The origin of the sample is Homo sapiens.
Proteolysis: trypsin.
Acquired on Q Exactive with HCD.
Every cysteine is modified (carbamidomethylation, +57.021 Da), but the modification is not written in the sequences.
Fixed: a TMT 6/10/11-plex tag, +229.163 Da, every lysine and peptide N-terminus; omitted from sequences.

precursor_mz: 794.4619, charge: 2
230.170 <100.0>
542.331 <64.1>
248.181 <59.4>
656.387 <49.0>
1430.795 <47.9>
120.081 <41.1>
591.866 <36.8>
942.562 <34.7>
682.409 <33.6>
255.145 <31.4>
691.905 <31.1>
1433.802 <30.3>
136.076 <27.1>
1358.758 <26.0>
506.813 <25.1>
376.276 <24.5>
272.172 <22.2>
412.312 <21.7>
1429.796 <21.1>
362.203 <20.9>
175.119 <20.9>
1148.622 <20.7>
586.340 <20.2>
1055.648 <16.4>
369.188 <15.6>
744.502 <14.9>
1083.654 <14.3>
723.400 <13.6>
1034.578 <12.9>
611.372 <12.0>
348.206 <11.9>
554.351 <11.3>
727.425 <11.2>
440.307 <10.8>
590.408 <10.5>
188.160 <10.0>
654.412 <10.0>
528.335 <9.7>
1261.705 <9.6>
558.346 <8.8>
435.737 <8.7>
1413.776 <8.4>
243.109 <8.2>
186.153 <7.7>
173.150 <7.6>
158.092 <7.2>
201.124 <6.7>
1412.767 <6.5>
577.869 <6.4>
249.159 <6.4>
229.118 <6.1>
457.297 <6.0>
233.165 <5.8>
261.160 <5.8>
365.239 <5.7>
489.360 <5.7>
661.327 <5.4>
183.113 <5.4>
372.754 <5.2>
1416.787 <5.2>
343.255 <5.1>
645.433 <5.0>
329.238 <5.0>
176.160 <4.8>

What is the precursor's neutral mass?
Mass (neutral) 1586.909 Da, computed as (m/z − 1.00728) × 2.

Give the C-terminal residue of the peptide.
R, that is, arginine.

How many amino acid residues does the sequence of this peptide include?
It has 12 residues.

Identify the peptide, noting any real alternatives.
PINGAIFIFNPR - very strong, 99%

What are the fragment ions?
175.119 y1; 272.172 y2; 1034.578 y9; 1148.622 y10; 1261.705 y11; 440.307 b2; 554.351 b3; 611.372 b4; 682.409 b5; 942.562 b7; 1055.648 b8; 158.092 y1-NH3; 255.145 y2-NH3; 369.188 y3-NH3; 412.312 a2; 654.412 a5; 243.109 int. NGA; 120.081 imm(F); 230.170 tag ion

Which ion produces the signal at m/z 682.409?
At m/z 682.409 the ion is b5, which denotes the first 5 residues (PINGA), charge 1+.